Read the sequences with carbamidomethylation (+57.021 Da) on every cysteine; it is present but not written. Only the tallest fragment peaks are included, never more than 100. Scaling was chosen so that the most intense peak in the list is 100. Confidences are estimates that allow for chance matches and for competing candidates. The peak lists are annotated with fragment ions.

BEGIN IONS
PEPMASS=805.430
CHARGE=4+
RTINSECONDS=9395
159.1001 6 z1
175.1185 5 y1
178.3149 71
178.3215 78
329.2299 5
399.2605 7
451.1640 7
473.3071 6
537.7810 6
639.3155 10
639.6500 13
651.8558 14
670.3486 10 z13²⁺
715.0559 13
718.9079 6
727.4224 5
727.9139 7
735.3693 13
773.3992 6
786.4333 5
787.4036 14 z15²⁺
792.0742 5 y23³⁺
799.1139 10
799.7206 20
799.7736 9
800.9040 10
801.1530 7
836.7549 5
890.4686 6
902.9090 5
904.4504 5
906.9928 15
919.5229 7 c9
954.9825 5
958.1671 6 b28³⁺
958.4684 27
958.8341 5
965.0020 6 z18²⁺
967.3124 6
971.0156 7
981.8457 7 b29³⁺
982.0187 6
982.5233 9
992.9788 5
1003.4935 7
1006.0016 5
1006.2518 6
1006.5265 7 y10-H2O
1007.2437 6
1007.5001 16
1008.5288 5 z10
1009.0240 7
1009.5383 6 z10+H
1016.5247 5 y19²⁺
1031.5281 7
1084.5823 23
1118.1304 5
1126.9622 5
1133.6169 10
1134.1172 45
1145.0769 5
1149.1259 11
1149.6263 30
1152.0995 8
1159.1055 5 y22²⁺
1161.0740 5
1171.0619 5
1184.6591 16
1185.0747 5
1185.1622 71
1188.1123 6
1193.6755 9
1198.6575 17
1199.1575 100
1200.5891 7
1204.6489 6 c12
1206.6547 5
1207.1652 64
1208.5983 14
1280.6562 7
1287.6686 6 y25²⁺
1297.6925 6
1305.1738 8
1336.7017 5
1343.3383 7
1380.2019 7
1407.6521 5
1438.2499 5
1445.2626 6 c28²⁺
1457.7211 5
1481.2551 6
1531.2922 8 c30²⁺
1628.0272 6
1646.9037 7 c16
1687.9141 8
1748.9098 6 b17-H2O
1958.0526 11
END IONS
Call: IFALAESLGGVESLIEHPAIM[Oxidation]THASIPAATR
Confidence: 65%
Alternative assignments: LFALAESLGGVESLIEHPAIM[Oxidation]THASIPAATR - 20%
Observed mass: 3217.691 Da

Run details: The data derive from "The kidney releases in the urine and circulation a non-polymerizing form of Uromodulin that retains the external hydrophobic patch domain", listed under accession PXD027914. Proteins were digested with trypsin. For these spectra the fragmentation method was EThcD.